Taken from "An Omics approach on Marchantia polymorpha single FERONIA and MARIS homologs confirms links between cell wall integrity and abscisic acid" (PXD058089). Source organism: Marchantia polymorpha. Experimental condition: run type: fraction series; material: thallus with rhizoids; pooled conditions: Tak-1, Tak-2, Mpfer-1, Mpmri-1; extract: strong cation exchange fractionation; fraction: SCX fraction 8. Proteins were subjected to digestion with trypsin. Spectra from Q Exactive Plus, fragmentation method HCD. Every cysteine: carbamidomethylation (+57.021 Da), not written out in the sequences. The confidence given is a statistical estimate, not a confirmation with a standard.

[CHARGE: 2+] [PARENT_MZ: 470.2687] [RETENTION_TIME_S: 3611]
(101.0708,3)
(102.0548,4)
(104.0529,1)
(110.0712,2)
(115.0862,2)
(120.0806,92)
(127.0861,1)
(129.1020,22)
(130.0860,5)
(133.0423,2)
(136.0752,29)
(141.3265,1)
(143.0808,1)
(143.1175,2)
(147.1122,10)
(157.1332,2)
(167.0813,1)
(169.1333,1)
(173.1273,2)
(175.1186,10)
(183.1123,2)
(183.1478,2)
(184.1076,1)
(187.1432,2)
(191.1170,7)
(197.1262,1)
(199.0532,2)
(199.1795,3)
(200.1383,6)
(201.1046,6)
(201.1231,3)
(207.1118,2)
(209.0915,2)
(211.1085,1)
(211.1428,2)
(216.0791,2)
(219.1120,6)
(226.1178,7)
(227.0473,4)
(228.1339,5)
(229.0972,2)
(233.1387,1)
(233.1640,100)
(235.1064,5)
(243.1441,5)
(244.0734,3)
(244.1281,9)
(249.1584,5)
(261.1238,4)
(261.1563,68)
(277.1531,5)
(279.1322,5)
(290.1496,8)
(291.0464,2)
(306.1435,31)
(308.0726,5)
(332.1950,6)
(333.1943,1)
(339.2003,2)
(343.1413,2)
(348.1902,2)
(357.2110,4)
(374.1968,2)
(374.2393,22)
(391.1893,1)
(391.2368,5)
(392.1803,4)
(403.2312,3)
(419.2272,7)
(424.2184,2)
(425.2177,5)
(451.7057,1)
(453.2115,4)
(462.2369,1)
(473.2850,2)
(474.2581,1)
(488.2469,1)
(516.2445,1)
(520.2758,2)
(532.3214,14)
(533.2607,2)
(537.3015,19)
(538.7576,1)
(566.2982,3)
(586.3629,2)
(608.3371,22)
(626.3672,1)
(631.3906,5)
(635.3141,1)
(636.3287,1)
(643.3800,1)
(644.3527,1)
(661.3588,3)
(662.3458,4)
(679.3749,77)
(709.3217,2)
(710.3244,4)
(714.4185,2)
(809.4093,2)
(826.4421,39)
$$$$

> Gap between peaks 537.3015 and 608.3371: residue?
The residue mass of alanine (A) is 71.0371, which matches the gap of 71.0356.

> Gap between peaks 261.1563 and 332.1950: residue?
The interval measures 71.0387 and matches alanine (A), residue mass 71.0371.

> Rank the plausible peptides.
IFAAYLNK
Match probability: 99%

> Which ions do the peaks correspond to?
[(233.1640, "a2"), (120.0806, "immonium F"), (679.3749, "b6"), (261.1563, "b2"), (826.4421, "y7"), (306.1435, "internal-AAY"), (136.0752, "immonium Y"), (129.1020, "y1-H2O"), (608.3371, "y5"), (374.2393, "y3"), (537.3015, "y4"), (147.1122, "y1"), (244.1281, "y2-NH3"), (290.1496, "internal-FAA"), (419.2272, "internal-AAYL"), (191.1170, "internal-FA-CO"), (219.1120, "internal-FA"), (332.1950, "b3"), (200.1383, "internal-LN-CO"), (130.0860, "y1-NH3"), (249.1584, "internal-YL-CO"), (235.1064, "internal-AY"), (277.1531, "internal-YL"), (228.1339, "internal-LN"), (243.1441, "y2-H2O"), (357.2110, "y3-NH3"), (453.2115, "internal-FAAY"), (662.3458, "y6-NH3"), (403.2312, "b4"), (661.3588, "b6-H2O"), (566.2982, "b5"), (348.1902, "internal-AYL"), (207.1118, "internal-AY-CO"), (520.2758, "y4-NH3"), (809.4093, "y7-NH3"), (115.0862, "internal-AA-CO"), (143.0808, "internal-AA")]

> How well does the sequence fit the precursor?
The calculated m/z equals 470.2686; accordingly, the error equals +0.3 ppm.

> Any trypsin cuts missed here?
None present.

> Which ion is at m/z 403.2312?
What appears at m/z 403.2312 is b4, namely the first 4 residues (IFAA), charge 1+.

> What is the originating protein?
aspartate kinase (AXG93_3415s1120, A0A176WGT5), residues 231 to 238 (shared; other genes: 1).